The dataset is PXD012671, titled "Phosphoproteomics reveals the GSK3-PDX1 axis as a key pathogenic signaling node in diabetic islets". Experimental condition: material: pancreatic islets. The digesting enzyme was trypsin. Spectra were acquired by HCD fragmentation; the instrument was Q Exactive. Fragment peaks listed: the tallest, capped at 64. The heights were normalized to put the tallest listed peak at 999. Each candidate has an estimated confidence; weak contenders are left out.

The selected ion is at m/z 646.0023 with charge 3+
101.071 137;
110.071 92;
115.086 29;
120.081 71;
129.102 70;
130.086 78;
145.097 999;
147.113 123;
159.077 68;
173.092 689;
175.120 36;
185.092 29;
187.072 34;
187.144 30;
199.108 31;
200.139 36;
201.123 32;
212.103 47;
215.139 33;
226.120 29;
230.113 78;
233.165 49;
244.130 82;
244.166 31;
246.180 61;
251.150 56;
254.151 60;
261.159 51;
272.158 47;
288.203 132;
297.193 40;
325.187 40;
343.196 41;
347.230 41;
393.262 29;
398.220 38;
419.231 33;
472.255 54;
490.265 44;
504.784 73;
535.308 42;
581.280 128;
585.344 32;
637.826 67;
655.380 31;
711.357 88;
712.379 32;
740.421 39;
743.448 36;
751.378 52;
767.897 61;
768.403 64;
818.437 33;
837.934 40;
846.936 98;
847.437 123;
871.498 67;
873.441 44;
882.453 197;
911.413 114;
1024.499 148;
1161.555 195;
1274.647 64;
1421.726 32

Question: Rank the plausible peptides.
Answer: TAAGTLFIHLC(+57.02)SESTTVK (confidence 99%)

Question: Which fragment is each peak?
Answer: 147.11 y1 +K, 246.18 y2 +V, 347.23 y3 +T, 535.31 y5 +ST, 751.38 y7 +SE, 911.41 y8 +C(+57.02), 1024.50 y9 +L, 1161.56 y10 +H, 581.28 y10²⁺, 1274.65 y11 +I, 637.83 y11²⁺, 1421.73 y12 +F, 711.36 y12²⁺, 767.90 y13²⁺ +L, 846.94 y15²⁺ +GT, 882.45 y16²⁺ +A, 173.09 b2 +TA, 244.13 b3 +A, 129.10 y1-H2O, 130.09 y1-NH3, 837.93 y15-H2O²⁺, 873.44 y16-H2O²⁺, 226.12 b3-H2O, 145.10 a2, 159.08 int(GT), 187.14 int(TL-CO), 201.12 int(TV), 212.10 int(AGT-H2O), 215.14 int(TL), 230.11 int(AGT), 233.17 int(LF-CO), 251.15 int(IH), 254.15 int(GTL-H2O), 261.16 int(LF), 272.16 int(GTL), 343.20 int(AGTL), 398.22 int(FIH), 419.23 int(GTLF), 110.07 immonium H, 120.08 immonium F, 768.40 y13²⁺ isotope, 847.44 y15²⁺ isotope

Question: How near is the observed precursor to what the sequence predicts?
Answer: m/z calculated: 645.9997. Resulting error: +4.1 ppm.

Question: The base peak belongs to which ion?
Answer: m/z: 145.097 | Ion: a2 | Description: the first 2 residues (TA), charge 1+, minus CO